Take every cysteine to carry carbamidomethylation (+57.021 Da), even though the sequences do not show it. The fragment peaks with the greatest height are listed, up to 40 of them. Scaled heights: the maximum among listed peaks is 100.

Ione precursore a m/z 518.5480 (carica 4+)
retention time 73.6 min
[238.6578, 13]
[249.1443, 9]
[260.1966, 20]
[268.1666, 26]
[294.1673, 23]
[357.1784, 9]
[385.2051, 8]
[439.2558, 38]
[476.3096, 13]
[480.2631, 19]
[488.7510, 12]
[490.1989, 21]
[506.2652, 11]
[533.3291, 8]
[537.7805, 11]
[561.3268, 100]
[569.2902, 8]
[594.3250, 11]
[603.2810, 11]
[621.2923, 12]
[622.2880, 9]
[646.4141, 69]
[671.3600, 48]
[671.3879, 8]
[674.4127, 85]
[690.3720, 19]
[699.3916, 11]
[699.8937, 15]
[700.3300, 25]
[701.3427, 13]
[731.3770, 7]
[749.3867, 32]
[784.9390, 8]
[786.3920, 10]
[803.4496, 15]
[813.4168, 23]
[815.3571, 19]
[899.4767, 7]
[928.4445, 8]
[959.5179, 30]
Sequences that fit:
  RHPLGLPLLDPIKDMDIK: 99%
Molecular formula: C94H159N25O25S; Theoretical neutral mass: 2070.1660 Da; Explained intensity: 69%; Backbone bonds with an ion: 10 of 17; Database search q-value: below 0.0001; Precursor neutral mass: 2070.163 Da
Peak labels:
m/z 561.33: b(5)
m/z 674.41: b(6)
m/z 646.41: a(6)
m/z 439.26: int. PLLD
m/z 749.39: y(6)
m/z 959.52: y(8)
m/z 268.17: int. PLG
m/z 700.33: int. PIKDMD
m/z 294.17: b(2)
m/z 490.20: int. KDMD
m/z 260.20: y(2)
m/z 480.26: y(8) 2+
m/z 699.89: y(12) 2+ 13C
m/z 621.29: y(5)
m/z 699.39: y(12) 2+
m/z 506.27: y(4)
m/z 594.33: y(10) 2+
m/z 537.78: y(9) 2+
m/z 603.28: y(5)-H2O
m/z 533.33: a(5)
m/z 731.38: y(6)-H2O

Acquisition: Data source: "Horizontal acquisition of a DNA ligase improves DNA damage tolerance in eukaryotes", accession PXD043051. The origin of the sample is Adineta vaga. Sample conditions: material: whole animal soluble protein extract. Protease: trypsin. MS/MS acquired on timsTOF Pro.